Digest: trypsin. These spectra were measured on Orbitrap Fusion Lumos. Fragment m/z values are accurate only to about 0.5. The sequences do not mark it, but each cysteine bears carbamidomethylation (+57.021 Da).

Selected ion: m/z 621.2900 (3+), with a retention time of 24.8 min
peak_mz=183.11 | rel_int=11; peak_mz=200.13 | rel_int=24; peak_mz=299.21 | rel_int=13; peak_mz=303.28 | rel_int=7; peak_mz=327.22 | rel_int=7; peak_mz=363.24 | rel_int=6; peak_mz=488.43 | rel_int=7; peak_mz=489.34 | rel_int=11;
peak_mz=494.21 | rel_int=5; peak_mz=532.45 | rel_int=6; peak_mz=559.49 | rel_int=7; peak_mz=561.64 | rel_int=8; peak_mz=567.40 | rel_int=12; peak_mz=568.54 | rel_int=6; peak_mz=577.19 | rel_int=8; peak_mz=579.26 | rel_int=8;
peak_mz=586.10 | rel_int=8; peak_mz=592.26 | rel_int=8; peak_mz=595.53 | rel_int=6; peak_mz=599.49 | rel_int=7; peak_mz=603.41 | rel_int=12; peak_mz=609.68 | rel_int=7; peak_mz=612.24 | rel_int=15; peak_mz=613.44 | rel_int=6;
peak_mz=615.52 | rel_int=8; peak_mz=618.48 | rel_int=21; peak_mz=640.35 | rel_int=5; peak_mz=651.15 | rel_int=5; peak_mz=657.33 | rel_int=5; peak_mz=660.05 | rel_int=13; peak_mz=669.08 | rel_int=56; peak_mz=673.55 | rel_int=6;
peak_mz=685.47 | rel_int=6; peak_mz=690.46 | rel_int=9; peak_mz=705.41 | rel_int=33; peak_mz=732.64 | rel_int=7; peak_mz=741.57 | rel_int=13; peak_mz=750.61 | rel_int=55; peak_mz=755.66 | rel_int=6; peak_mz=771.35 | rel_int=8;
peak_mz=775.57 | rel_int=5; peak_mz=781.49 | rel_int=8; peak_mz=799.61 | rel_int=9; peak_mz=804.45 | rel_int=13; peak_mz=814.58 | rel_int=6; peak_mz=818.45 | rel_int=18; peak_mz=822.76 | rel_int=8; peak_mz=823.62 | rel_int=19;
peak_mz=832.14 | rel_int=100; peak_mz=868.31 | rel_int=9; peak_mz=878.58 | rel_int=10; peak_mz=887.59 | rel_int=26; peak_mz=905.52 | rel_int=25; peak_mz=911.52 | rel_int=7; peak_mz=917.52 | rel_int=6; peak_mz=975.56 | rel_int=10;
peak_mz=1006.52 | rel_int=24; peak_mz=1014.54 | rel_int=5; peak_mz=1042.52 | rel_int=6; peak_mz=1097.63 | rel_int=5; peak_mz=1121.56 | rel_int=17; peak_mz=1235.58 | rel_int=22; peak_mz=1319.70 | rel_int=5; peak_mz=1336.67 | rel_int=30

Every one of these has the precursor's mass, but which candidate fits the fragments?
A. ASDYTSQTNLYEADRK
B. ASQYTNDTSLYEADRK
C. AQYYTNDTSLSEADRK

Option C. b and y ions with a match: 4 for A, 5 for B and 17 for C.

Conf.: 99%
Fragment ions:
183.11 b2-NH3
200.13 b2
303.28 y2
363.24 b3
489.34 y4
579.26 b10^2
618.48 y11^2 or y5
660.05 y12-H2O^2
669.08 y12^2
705.41 y6
741.57 y13-H2O^2
750.61 y13^2
771.35 b14-H2O^2
818.45 y7
832.14 y14^2
905.52 y8
1006.52 y9
1121.56 y10
1235.58 y11
1319.70 y12-NH3
1336.67 y12